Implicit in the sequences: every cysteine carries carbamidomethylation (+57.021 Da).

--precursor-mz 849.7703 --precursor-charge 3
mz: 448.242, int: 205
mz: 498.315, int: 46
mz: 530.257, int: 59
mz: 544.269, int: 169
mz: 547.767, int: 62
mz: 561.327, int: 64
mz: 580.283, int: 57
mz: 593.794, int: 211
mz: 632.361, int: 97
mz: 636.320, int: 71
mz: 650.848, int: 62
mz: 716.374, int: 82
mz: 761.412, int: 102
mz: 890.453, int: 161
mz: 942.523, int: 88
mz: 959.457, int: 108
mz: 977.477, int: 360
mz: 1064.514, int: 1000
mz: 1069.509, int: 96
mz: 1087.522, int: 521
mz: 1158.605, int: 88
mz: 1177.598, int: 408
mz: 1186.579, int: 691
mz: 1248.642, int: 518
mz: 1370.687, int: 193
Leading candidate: NLDQKIMDEVIAISSEEAIETAK [99%]
Elemental formula: C108H183N27O41S; Calculated mass: 2546.2785 Da; Error: +4.1 ppm; Intensity explained: 89%; Measured neutral mass: 2546.289 Da
Fragment annotation:
mz: 448.242, int: 205 = y4
mz: 498.315, int: 46 = n/a
mz: 530.257, int: 59 = n/a
mz: 544.269, int: 169 = b9²⁺
mz: 547.767, int: 62 = n/a
mz: 561.327, int: 64 = y5
mz: 580.283, int: 57 = n/a
mz: 593.794, int: 211 = b10²⁺
mz: 632.361, int: 97 = y6
mz: 636.320, int: 71 = n/a
mz: 650.848, int: 62 = n/a
mz: 716.374, int: 82 = n/a
mz: 761.412, int: 102 = y7
mz: 890.453, int: 161 = y8
mz: 942.523, int: 88 = n/a
mz: 959.457, int: 108 = y9-H2O
mz: 977.477, int: 360 = y9
mz: 1064.514, int: 1000 = y10
mz: 1069.509, int: 96 = b9-H2O
mz: 1087.522, int: 521 = b9
mz: 1158.605, int: 88 = n/a
mz: 1177.598, int: 408 = y11
mz: 1186.579, int: 691 = b10
mz: 1248.642, int: 518 = y12
mz: 1370.687, int: 193 = b12

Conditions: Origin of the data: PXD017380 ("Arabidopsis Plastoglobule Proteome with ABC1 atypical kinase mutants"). Sample: Arabidopsis thaliana. Sample details: strain: Col-0; time: 2.5 weeks growth; medium: soil, 16 hour photoperiod. The digestion used trypsin. Tandem mass spectra were obtained on Q Exactive.